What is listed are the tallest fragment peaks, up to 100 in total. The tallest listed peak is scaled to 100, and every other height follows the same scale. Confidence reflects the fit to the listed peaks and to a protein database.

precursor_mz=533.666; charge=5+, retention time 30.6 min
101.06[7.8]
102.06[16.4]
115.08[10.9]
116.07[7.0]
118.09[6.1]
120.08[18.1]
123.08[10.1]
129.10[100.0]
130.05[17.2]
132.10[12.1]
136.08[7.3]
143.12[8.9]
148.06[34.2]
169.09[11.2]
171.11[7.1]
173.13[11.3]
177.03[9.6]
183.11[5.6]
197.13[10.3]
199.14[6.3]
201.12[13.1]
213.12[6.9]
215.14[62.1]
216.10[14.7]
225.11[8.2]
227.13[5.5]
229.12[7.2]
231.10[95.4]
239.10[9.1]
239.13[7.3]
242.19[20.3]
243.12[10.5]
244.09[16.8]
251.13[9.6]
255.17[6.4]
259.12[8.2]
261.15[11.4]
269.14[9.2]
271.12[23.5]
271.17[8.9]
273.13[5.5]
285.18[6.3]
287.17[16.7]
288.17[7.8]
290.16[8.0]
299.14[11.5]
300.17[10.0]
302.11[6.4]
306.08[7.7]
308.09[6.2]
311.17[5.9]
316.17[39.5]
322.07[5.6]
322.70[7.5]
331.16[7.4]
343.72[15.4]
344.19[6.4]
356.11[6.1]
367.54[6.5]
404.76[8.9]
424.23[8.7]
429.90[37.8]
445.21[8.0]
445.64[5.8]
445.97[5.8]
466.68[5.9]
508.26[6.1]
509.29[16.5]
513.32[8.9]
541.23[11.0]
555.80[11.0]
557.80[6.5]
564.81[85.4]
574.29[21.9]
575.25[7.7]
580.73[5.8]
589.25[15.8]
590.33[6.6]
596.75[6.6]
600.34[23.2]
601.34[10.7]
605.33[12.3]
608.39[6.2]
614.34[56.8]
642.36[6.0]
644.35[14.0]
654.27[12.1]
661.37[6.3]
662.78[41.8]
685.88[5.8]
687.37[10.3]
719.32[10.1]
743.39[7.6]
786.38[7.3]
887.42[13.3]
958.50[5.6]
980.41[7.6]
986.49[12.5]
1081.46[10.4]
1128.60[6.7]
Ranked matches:
1. IKTVETRDGQVINETSQHHDDLE (0.90)
Modified residues: none | Chemical formula: C110H178N34O43 | Theoretical neutral mass: 2663.2787 Da | Explained intensity: 26% | Cleavages seen: 8 of 22 | Protein: Vimentin (Vim, P20152) | Species: Mus musculus | Order not shown by the fragments: I1-K2, T3-Q10, N13-E14, S16-D21
Fragment ions: 148.06 y1, 261.15 y2, 980.41 y8, 1081.46 y9, 541.23 y9 2+, 662.78 y11 2+, 719.32 y12 2+, 242.19 b2, 1128.60 b10, 564.81 b10 2+, 614.34 b11 2+, 130.05 y1-H2O, 596.75 y10-H2O 2+, 654.27 y11-NH3 2+, 555.80 b10-H2O 2+, 605.33 b11-H2O 2+, 102.06 immonium E

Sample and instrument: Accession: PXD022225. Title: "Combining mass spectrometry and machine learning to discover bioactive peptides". The sample comes from Mus musculus. Recorded for this sample: material: brain; strain: C57BL/KS; genotype: Lepr db/+; health: lean control; time: age 15 weeks. Proteolytic digestion was not part of the sample preparation. Fragmentation was done with HCD.